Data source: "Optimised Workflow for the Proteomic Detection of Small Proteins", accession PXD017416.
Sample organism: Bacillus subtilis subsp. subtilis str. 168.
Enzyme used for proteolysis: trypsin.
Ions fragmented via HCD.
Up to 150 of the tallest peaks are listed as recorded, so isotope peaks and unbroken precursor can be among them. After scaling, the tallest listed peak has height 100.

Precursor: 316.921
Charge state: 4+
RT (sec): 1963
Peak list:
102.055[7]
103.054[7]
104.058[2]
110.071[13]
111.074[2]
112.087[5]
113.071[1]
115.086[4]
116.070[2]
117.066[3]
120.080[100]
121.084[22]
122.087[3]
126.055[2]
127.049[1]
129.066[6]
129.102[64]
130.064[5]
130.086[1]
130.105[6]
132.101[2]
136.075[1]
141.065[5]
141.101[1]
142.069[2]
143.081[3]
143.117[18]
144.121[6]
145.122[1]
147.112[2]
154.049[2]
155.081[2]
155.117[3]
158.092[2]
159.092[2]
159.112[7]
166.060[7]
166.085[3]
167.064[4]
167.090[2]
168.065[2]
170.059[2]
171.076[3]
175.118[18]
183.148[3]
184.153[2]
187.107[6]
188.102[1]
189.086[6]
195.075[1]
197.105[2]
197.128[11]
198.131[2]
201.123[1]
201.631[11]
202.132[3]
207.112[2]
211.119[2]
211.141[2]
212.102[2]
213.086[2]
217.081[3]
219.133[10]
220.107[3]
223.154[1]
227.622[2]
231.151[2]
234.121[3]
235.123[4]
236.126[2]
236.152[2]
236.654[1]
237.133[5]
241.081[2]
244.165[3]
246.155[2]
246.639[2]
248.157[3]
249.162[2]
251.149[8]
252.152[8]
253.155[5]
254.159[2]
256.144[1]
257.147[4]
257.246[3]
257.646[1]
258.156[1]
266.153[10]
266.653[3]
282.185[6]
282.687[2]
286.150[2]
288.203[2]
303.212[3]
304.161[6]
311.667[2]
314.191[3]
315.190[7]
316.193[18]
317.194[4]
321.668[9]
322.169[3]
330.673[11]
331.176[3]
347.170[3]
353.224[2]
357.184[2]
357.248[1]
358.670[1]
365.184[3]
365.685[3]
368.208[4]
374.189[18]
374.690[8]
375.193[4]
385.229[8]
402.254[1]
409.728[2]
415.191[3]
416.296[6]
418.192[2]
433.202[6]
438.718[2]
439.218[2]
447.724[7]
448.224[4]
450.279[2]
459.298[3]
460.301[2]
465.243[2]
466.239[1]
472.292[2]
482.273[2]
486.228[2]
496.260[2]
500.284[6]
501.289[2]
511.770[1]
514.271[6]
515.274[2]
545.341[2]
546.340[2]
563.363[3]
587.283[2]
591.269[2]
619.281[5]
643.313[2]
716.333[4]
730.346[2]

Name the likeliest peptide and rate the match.
EIKFSEEARR - 99%

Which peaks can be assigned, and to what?
120.080 = Imm-F, 121.084 = Imm-F+i, 175.118 = y1, 374.189 = y6²⁺, 201.631 = y3²⁺, 330.673 = y5²⁺, 266.153 = y4²⁺, 321.668 = y5-H2O²⁺, 374.690 = y6²⁺+i, 385.229 = y3-NH3, 102.055 = a1, 447.724 = y7²⁺, 514.271 = y4-NH3, 500.284 = b4-H2O, 112.087 = Imm-R-NH3, 448.224 = y7²⁺+i, 375.193 = y6²⁺+2i, 257.147 = y4-H2O²⁺, 122.087 = Imm-F+2i, 314.191 = y2-NH3, 322.169 = y5-H2O²⁺+i, 331.176 = y5²⁺+i, 365.184 = y6-H2O²⁺, 202.132 = y3²⁺+i, 266.653 = y4²⁺+i, 365.685 = y6-H2O²⁺+i, 501.289 = b4-H2O+i, 438.718 = y7-H2O²⁺, 730.346 = y6-NH3, 357.184 = EAR internal, 158.092 = y1-NH3, 643.313 = y5-NH3, 515.274 = y4-NH3+i, 486.228 = EEAR internal, 439.218 = y7-H2O²⁺+i, 402.254 = y3, 511.770 = y8²⁺

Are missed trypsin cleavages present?
2 missed, following K3 and R9.

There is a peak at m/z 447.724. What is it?
At m/z 447.724 the ion is y7²⁺, which denotes the last 7 residues (FSEEARR), charge 2+.

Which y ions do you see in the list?
y1, y3, y4, y5, y6, y7 and y8.